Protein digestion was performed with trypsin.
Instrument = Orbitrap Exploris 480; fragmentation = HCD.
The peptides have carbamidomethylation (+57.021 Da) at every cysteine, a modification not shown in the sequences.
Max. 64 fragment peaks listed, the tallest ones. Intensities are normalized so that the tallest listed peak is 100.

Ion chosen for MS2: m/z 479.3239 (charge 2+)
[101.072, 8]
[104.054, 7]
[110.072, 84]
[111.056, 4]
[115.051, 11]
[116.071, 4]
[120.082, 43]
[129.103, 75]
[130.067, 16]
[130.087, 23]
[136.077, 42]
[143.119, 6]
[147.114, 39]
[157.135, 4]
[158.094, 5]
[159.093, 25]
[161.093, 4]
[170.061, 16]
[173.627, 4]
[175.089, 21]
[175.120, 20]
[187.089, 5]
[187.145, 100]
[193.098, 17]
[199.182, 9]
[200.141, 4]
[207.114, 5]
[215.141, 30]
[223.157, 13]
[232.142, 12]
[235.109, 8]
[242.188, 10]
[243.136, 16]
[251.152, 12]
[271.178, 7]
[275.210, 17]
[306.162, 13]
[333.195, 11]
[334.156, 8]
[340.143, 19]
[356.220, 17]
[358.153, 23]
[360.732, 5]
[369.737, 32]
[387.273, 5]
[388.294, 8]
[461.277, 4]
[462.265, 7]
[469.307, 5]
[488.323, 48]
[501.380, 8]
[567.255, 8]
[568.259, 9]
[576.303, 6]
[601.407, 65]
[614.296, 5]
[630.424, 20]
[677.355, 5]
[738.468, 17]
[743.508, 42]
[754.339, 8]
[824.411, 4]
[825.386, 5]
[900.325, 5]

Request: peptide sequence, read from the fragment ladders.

At charge 2+, a precursor m/z of 479.3239 gives a neutral mass of 956.633 Da.

The y series is read from the C-terminus and starts from water plus a proton (19.018):
y1 147.114: +128.096 = K
y2 275.210: +128.096 = K
y3 388.294: +113.084 = L/I
y4 501.380: +113.086 = L/I
y5 630.424: +129.044 = E
y6 743.508: +113.084 = L/I
What remains between the final y ion and the whole peptide (MH+)? 214.13 = a gap consistent with L/I + T

That gives [gap 214.13]LELLKK; these steps do not settle the rest. Read L as L or I.

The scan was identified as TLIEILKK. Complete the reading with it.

214.13: TL, 214.132 by calculation
Whole peptide: calculated 956.627 Da, measured 956.633.

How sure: 98%
Peak labels: y1-H2O 129.103 | y1-NH3 130.087 | y1 147.114 | a2 187.145 | b2 215.141 | y2 275.210 | int. LIE 356.220 | y3 388.294 | int. LIEI 469.307 | y4 501.380 | y5 630.424 | y6 743.508